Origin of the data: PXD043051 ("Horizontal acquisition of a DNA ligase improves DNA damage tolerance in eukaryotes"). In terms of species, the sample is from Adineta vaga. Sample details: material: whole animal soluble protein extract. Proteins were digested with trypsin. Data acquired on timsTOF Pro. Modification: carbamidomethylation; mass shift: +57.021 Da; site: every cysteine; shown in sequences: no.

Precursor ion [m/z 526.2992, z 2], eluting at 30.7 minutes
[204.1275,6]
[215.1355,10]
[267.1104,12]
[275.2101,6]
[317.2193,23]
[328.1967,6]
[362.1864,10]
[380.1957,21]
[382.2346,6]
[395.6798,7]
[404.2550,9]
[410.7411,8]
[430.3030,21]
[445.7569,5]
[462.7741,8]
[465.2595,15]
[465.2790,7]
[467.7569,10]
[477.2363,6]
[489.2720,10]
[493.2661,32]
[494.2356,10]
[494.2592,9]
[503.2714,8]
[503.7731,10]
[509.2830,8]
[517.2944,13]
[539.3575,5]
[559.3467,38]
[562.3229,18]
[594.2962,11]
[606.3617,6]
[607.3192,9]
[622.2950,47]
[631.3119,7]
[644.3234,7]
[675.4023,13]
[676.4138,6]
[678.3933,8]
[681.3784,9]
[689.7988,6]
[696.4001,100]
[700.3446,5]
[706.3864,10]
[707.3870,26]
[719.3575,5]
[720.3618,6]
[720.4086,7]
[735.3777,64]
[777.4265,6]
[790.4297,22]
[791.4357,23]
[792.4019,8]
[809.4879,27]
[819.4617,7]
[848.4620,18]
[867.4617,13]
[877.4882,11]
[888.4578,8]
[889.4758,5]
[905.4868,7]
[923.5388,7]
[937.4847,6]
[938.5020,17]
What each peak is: 267.1104 [int HE]; 317.2193 [y_3]; 380.1957 [int LHE]; 430.3030 [y_4]; 489.2720 [y_9-NH3^2+]; 494.2356 [int NLHE]; 517.2944 [precursor-H2O^2+]; 559.3467 [y_5]; 594.2962 [a_6]; 622.2950 [b_6]; 678.3933 [y_6-H2O]; 696.4001 [y_6]; 707.3870 [a_7]; 735.3777 [b_7]; 809.4879 [y_7]; 848.4620 [b_8]; 877.4882 [a_9]; 888.4578 [b_9-NH3]; 905.4868 [b_9]; 923.5388 [y_8]
Possible sequences:
1. GANLHELLGK (99%)
Modifications: none
Formula: C46H78N14O14
Precursor mass error: +1.6 ppm
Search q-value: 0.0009
Precursor neutral mass: 1050.584 Da